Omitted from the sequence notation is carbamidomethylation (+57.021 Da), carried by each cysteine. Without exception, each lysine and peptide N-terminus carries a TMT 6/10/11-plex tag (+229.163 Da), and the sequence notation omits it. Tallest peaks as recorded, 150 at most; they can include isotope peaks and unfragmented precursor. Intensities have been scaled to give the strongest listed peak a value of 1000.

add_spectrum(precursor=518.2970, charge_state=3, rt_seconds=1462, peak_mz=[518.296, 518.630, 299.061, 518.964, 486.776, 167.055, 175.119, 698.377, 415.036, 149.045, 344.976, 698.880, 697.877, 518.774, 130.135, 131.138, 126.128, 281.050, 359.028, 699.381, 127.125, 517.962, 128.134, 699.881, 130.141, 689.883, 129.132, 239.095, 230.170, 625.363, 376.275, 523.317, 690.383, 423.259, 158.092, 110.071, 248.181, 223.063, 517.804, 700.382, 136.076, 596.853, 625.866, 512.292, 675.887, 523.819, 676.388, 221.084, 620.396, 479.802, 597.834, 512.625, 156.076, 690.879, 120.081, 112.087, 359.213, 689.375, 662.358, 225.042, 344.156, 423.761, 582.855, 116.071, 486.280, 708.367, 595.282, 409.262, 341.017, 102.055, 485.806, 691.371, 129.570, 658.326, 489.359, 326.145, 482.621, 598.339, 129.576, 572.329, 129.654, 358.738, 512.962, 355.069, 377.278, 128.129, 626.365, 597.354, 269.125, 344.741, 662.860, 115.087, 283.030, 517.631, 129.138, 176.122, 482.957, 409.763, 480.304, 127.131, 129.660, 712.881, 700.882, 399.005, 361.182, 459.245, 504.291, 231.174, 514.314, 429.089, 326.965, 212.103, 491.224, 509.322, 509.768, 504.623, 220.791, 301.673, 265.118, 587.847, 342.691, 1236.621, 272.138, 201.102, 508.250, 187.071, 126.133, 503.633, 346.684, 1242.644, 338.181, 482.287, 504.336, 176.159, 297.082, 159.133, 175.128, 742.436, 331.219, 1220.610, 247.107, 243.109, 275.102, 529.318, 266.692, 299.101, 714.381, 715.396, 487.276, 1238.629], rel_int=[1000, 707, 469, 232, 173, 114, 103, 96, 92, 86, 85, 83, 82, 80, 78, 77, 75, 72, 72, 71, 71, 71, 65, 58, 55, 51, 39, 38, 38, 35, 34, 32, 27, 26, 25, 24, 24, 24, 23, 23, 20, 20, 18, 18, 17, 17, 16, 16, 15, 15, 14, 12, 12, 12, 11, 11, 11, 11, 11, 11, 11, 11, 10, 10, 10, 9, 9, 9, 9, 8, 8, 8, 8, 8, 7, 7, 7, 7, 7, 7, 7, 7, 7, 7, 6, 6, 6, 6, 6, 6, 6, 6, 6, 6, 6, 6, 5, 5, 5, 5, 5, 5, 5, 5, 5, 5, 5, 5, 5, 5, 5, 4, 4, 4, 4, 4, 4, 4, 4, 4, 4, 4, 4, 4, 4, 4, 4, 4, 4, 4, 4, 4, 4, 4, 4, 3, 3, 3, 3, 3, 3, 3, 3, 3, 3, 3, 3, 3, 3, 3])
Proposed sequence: EKELSFGER (99%)
Formula: C63[13C]8H115N15[15N]2O21
Monoisotopic mass: 1551.8663 Da
Matched intensity: 56%
Bond coverage: 8 of 8
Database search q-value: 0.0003
Order not fixed by the main ion series: none
Annotation: 102.055 imm(E); 112.087 imm(R-17); 120.081 imm(F); 126.128 reporter; 126.133 reporter; 127.125 reporter; 127.131 reporter; 128.129 reporter; 128.134 reporter; 129.132 reporter; 129.138 reporter; 130.135 reporter; 130.141 reporter; 131.138 reporter; 158.092 y1-17; 175.119 y1; 176.122 y1 isotope; 230.170 cleaved tag; 231.174 cleaved tag isotope; 331.219 a1; 344.156 y3-17; 358.738 b2^2+; 359.213 b1; 361.182 y3; 423.259 b3^2+; 423.761 b3^2+ isotope; 479.802 b4^2+; 480.304 b4^2+ isotope; 491.224 y4-17; 508.250 y4; 512.292 precursor-18^3+; 512.625 precursor-18^3+ isotope; 512.962 precursor-18^3+ 2nd isotope; 514.314 b5-18^2+; 518.296 precursor^3+; 518.630 precursor^3+ isotope; 518.964 precursor^3+ 2nd isotope; 523.317 b5^2+; 523.819 b5^2+ isotope; 587.847 b6-18^2+; 595.282 y5; 596.853 b6^2+; 597.354 b6^2+ isotope; 597.834 y8^2+; 598.339 y8^2+ isotope; 625.363 b7^2+; 625.866 b7^2+ isotope; 626.365 b7^2+ 2nd isotope; 689.883 b8^2+; 690.383 b8^2+ isotope; 690.879 b8^2+ 2nd isotope; 708.367 y6

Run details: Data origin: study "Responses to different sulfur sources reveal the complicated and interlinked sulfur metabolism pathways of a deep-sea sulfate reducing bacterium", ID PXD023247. organism=Oceanidesulfovibrio marinus. Recorded for this sample: run type: fraction series; strain: CS1; material: cells. The protein sample was treated with trypsin for digestion. For these measurements the instrument was Q Exactive Plus and fragmentation was done by HCD.